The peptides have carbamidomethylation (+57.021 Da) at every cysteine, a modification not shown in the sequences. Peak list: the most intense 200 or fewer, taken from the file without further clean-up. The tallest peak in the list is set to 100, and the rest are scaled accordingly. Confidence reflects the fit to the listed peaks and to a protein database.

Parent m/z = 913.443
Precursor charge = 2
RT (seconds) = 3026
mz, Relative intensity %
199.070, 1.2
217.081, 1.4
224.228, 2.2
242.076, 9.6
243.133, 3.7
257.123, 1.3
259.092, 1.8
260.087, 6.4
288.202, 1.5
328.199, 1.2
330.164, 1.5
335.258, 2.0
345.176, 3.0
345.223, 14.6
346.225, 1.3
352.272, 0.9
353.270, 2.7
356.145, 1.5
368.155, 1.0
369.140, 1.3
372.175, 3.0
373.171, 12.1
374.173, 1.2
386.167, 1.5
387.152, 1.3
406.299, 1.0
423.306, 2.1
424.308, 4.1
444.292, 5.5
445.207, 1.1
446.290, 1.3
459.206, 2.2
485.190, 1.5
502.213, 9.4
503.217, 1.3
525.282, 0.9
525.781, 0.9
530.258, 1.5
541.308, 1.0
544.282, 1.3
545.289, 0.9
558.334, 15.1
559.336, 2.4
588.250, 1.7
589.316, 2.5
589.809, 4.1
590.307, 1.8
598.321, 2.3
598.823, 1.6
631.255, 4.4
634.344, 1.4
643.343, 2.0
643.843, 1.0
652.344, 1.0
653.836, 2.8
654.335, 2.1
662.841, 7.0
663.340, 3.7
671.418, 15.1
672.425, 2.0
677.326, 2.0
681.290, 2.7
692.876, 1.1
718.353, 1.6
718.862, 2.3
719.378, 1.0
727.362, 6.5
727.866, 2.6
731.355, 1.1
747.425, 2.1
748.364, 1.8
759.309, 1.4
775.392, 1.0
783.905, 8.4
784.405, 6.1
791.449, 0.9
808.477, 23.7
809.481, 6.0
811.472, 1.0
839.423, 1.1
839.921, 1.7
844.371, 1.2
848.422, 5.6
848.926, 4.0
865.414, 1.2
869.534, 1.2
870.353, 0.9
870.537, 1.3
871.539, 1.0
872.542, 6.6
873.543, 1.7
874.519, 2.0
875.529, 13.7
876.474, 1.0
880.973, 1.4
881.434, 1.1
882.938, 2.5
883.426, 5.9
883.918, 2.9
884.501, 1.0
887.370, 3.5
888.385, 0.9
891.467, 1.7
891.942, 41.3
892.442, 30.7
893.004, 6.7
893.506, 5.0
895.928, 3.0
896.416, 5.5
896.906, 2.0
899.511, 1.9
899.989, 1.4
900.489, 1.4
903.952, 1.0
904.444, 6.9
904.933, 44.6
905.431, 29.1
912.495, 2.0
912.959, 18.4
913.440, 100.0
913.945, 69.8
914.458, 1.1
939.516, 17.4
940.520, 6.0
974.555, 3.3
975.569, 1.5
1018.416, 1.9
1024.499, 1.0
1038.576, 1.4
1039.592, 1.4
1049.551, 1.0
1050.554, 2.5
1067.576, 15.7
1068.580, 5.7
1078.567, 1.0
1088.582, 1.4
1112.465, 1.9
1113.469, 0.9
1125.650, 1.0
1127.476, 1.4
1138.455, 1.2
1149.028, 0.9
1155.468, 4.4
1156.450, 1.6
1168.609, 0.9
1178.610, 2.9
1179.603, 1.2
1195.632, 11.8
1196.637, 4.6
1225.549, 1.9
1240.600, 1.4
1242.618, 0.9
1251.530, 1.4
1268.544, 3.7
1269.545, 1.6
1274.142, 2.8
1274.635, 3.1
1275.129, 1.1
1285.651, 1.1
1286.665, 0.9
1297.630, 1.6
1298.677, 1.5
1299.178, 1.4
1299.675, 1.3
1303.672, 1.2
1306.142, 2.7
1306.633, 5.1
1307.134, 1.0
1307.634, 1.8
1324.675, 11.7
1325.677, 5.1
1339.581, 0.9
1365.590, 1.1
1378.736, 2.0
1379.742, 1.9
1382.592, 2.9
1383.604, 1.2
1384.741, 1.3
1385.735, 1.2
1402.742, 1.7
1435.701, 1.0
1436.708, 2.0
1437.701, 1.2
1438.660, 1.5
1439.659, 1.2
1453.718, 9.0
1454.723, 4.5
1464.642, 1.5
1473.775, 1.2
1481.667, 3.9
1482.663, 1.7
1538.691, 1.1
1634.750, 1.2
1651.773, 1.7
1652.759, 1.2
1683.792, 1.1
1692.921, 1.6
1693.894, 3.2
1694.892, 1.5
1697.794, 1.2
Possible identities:
1. [Carbamyl]-SELEEQQMHLNVGLR (firm)
Mods: carbamylation on the N-terminus; Molecular formula: C75H124N24O27S; Bonds covered: 14 of 14; Protein: Cytoplasmic dynein 1 heavy chain 1 (DYNC1H1, Q14204); Protein positions: 3192-3206; Measured neutral mass: 1824.871 Da
Matched peaks:
  288.202 y2
  345.223 y3
  444.292 y4
  558.334 y5
  671.418 y6
  808.477 y7
  939.516 y8
  1067.576 y9
  1195.632 y10
  598.321 y10++
  1324.675 y11
  662.841 y11++
  1453.718 y12
  727.362 y12++
  783.905 y13++
  848.422 y14++
  260.087 b2
  373.171 b3
  502.213 b4
  631.255 b5
  759.309 b6
  887.370 b7
  1018.416 b8
  1155.468 b9
  1268.544 b10
  1382.592 b11
  1481.667 b12
  1538.691 b13
  1651.773 b14
  328.199 y3-NH3
  541.308 y5-NH3
  791.449 y7-NH3
  1050.554 y9-NH3
  525.781 y9-NH3++
  1178.610 y10-NH3
  589.809 y10-NH3++
  653.836 y11-H2O++
  1435.701 y12-H2O
  718.353 y12-H2O++
  775.392 y13-NH3++
  839.423 y14-H2O++
  242.076 b2-H2O
  870.353 b7-NH3
  1251.530 b10-NH3
  1464.642 b12-NH3
  1634.750 b14-NH3
  345.176 a3
  1127.476 a9
  904.444 prec-H2O++
  904.933 prec-NH3++
  913.440 prec++
  243.133 internal EL
  257.123 internal QQ
  259.092 internal EE
  368.155 internal EQQ-H2O
  369.140 internal EEQ-H2O
  372.175 internal ELE
  386.167 internal EQQ
  387.152 internal EEQ
  346.225 y3 M+1
  374.173 b3 M+1
  503.217 b4 M+1
  559.336 y5 M+1
  590.307 y10-NH3++ M+1
  598.823 y10++ M+1
  654.335 y11-H2O++ M+1
  663.340 y11++ M+1
  672.425 y6 M+1
  727.866 y12++ M+1
  784.405 y13++ M+1
  809.481 y7 M+1
  839.921 y14-H2O++ M+1
  848.926 y14++ M+1
  905.431 prec-NH3++ M+1
  913.945 prec++ M+1
  940.520 y8 M+1
  1068.580 y9 M+1
  1179.603 y10-NH3 M+1
  1196.637 y10 M+1
  1269.545 b10 M+1
  1325.677 y11 M+1
  1383.604 b11 M+1
  1454.723 y12 M+1
  1482.663 b12 M+1

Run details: The sample originates from Homo sapiens. Sample conditions: strain: BT-474; material: cultured breast cancer cells; extract: full proteome, hydrophilic strong anion exchange fractionation; fraction: 14. The enzyme used for digestion was trypsin. Fragmentation method: HCD.